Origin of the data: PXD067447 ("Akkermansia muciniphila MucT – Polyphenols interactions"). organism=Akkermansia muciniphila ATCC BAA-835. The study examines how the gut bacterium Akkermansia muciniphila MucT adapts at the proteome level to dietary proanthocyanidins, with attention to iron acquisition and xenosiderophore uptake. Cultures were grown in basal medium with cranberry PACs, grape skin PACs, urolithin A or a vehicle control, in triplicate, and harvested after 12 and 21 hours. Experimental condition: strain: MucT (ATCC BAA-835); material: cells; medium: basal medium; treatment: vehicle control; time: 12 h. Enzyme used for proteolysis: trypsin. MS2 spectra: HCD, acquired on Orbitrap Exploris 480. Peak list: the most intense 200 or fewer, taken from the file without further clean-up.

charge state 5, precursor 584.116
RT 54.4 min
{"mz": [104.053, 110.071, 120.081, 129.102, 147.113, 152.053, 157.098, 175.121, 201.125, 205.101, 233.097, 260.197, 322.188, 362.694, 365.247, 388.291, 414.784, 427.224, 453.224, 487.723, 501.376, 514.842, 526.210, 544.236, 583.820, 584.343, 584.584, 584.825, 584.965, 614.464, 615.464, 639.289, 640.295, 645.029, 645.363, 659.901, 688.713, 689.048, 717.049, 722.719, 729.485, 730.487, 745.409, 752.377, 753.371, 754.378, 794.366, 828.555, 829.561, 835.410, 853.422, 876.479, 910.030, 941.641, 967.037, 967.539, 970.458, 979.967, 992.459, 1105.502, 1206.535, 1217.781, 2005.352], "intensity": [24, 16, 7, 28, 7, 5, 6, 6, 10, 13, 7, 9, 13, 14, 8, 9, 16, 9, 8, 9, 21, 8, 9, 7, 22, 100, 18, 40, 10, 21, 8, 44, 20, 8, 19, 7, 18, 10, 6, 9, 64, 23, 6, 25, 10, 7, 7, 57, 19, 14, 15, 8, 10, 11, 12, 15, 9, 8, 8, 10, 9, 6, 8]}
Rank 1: IAHMGELTMNDMRSITSSIVDILKLK - 0.99
Elemental formula: C125H218N34O39S3
Theoretical neutral mass: 2915.5283 Da
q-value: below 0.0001
Protein's organism: Akkermansia muciniphila
Observed mass: 2915.544 Da
Peak labels: y1 = 147.113, y2 = 260.197, y3 = 388.291, y4 = 501.376, y5 = 614.464, y6 = 729.485, y6++ = 365.247, y7 = 828.555, y7++ = 414.784, y8 = 941.641, y9++ = 514.842, y16++ = 910.030, y17++ = 967.037, y17+++ = 645.029, y18+++ = 688.713, b3 = 322.188, b4 = 453.224, b6 = 639.289, b7 = 752.377, b8 = 853.422, b8++ = 427.224, b14++ = 794.366, y1-H2O = 129.102, b8-H2O = 835.410, internal-SI = 201.125, internal-TM-CO = 205.101, internal-TM = 233.097, M immonium = 104.053, H immonium = 110.071, y5 M+1 = 615.464, b6 M+1 = 640.295, y18+++ M+1 = 689.048, y6 M+1 = 730.487, y7 M+1 = 829.561, y17++ M+1 = 967.539